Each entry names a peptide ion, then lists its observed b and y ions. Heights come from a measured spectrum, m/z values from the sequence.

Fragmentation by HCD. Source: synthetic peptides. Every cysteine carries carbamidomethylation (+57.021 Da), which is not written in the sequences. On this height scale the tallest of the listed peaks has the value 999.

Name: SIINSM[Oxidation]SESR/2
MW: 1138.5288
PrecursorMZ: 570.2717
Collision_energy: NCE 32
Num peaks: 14
175.12 60 y1
201.12 799 b2
262.15 150 y2
314.21 100 b3
356.65 30 y6++
391.19 40 y3
413.67 60 y7++
428.25 20 b4
470.21 170 y8++
478.23 170 y4
625.26 140 y5
712.29 529 y6
826.34 999 y7
939.42 709 y8

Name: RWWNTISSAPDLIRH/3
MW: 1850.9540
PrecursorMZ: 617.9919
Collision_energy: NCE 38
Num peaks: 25
156.08 310 y1
265.14 20 b3++
269.68 20 y4++
312.18 80 y2
322.16 60 b4++
343.19 80 b2
372.68 180 b5++
375.72 380 y6++
411.24 30 y7++
425.26 120 y3
472.74 30 b7++
529.27 150 b3
538.35 420 y4
643.31 470 b4
653.37 330 y5
744.36 899 b5
750.43 999 y6
821.46 100 y7
857.44 100 b6
908.49 160 y8
944.47 70 b7
995.53 450 y9
1031.51 110 b8
1102.54 70 b9
1108.61 20 y10

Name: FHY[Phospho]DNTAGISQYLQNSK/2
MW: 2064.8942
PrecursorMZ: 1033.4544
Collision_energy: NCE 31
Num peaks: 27
147.11 30 y1
234.14 170 y2
285.13 999 b2
348.19 370 y3
476.25 280 y4
528.16 390 b3
589.33 370 y5
643.19 220 b4
739.29 140 b12++
752.39 200 y6
757.23 220 b5
858.28 110 b6
880.45 70 y7
929.32 250 b7
959.92 280 y16++
960.40 70 b16++
967.48 609 y8
986.34 290 b8
1080.57 120 y9
1099.42 430 b9
1137.59 410 y10
1208.63 290 y11
1309.67 80 y12
1423.72 70 y13
1477.58 190 b12
1590.66 120 b13
1781.77 70 y15

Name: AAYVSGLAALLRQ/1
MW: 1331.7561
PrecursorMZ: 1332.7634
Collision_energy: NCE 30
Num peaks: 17
303.18 110 y2
306.14 170 b3
405.21 50 b4
416.26 100 y3
529.35 100 y4
549.27 200 b6
600.38 110 y5
662.35 330 b7
671.42 120 y6
733.39 579 b8
804.43 679 b9
841.53 110 y8
917.51 370 b10
928.56 70 y9
1030.59 140 b11
1186.69 999 b12
1190.69 100 y11

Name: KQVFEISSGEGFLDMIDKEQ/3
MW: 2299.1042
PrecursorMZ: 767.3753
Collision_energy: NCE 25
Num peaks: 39
147.08 999 y1
276.12 90 y2
356.23 130 b3
382.19 60 y6++
404.21 210 y3
439.70 30 y7++
496.24 160 y8++
503.30 120 b4
519.24 769 y4
553.28 90 b10++
569.78 60 y9++
581.79 200 b11++
598.29 30 y10++
632.33 859 y5
655.32 430 b12++
662.81 40 y11++
691.32 30 y12++
711.87 190 b13++
734.83 40 y13++
745.42 450 b6
763.37 470 y6
769.38 529 b14++
778.35 130 y14++
832.46 120 b7
834.90 270 b15++
878.39 939 y7
891.44 80 b16++
899.41 30 y16++
919.49 90 b8
948.96 60 b17++
976.51 70 b9
991.48 360 y8
1013.00 90 b18++
1077.52 639 b19++
1105.55 160 b10
1138.54 40 y9
1162.57 270 b11
1195.57 70 y10
1309.64 200 b12